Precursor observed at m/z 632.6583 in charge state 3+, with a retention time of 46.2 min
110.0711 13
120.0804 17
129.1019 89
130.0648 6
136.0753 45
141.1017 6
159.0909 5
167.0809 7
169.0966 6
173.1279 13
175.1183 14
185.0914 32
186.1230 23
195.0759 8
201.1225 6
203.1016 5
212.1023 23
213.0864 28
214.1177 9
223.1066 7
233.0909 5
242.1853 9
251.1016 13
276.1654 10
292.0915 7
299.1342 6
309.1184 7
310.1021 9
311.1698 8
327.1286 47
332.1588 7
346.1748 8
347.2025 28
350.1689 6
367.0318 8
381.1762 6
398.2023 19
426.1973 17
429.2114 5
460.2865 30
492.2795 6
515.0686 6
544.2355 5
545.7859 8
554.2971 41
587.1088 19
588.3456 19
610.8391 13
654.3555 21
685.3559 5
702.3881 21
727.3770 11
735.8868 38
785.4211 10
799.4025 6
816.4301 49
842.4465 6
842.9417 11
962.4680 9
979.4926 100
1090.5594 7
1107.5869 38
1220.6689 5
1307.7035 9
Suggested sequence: DPNVYSIKYNNQLATR [very high]
Modified residues: none; Cleavages seen: 14 of 15; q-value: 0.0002; Protein match: Integrin alpha-V (ITGAV, P06756); Residues: 226-241; Residues the ladder does not order: D1-P2
Fragment assignments: 136.0753 [immonium Y], 173.1279 [int(SI-CO)], 175.1183 [y1], 185.0914 [a2], 186.1230 [int(NV-CO)], 195.0759 [b2-H2O], 201.1225 [int(SI)], 212.1023 [int(PN)], 213.0864 [b2], 214.1177 [int(NV)], 223.1066 [int(YS-CO)], 233.0909 [int(YS-H2O)], 242.1853 [int(IK)], 251.1016 [int(YS)], 276.1654 [y2], 299.1342 [a3], 309.1184 [b3-H2O], 310.1021 [b3-NH3], 311.1698 [int(PNV)], 327.1286 [b3], 332.1588 [int(VYS-H2O)], 347.2025 [y3], 350.1689 [int(VYS)], 398.2023 [a4], 426.1973 [b4], 460.2865 [y4], 492.2795 [int(YSIK)], 545.7859 [y9-NH3²⁺], 554.2971 [y9²⁺], 588.3456 [y5], 610.8391 [y10²⁺], 654.3555 [y11²⁺], 685.3559 [y6-NH3], 702.3881 [y6], 727.3770 [y12-NH3²⁺], 735.8868 [y12²⁺], 785.4211 [y13²⁺], 799.4025 [y7-NH3], 816.4301 [y7], 842.4465 [y14²⁺], 842.9417 [y14²⁺+i], 962.4680 [y8-NH3], 979.4926 [y8], 1090.5594 [y9-NH3], 1107.5869 [y9], 1220.6689 [y10], 1307.7035 [y11]

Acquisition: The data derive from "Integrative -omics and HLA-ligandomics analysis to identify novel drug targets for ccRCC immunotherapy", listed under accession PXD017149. The biological source of the sample is Homo sapiens. Sample conditions: material: tumor tissue; clinical group: clear cell renal cell carcinoma; extract: HLA class II peptides (Tü39 and L243 immunoprecipitation). Enzyme: none (no digestion step). Acquisition: HCD on LTQ Orbitrap.